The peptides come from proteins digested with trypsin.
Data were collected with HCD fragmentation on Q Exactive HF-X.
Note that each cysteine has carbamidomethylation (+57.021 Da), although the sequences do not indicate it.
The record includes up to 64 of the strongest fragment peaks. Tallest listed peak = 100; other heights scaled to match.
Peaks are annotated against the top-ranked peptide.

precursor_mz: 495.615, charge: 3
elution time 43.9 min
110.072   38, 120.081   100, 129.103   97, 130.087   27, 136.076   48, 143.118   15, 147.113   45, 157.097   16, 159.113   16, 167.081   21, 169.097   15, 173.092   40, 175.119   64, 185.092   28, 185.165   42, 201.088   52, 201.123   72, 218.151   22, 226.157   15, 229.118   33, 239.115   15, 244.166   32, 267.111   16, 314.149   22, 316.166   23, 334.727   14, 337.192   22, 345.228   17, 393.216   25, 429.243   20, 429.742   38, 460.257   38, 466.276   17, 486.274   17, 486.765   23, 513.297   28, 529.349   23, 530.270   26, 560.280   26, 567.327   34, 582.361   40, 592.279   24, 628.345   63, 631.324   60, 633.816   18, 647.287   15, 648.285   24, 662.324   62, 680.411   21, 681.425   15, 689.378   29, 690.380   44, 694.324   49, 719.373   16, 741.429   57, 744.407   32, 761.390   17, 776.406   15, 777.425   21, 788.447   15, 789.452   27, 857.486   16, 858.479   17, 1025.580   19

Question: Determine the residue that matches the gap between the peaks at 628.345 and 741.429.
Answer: Gap: 113.084 | Match: leucine or isoleucine (L/I) | Residue mass: 113.084

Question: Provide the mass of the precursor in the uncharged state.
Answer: Subtract 1.00728 from the m/z and multiply the result by 3: 1483.823 Da.

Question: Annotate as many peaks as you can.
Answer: 147.113 y1, 393.216 y3, 530.270 y4, 631.324 y5, 316.166 y5^2+, 744.407 y6, 857.486 y7, 429.243 y7^2+, 1025.580 y9, 513.297 y9^2+, 226.157 b2, 157.097 b3^2+, 460.257 b4, 628.345 b6, 741.429 b7, 129.103 y1-18, 130.087 y1-17, 466.276 y4-64, 567.327 y5-64, 680.411 y6-64, 110.072 immonium H, 120.081 immonium F

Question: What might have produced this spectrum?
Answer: KPSFPALLTHM(ox)VK (confidence 99%)

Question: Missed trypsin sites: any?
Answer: No.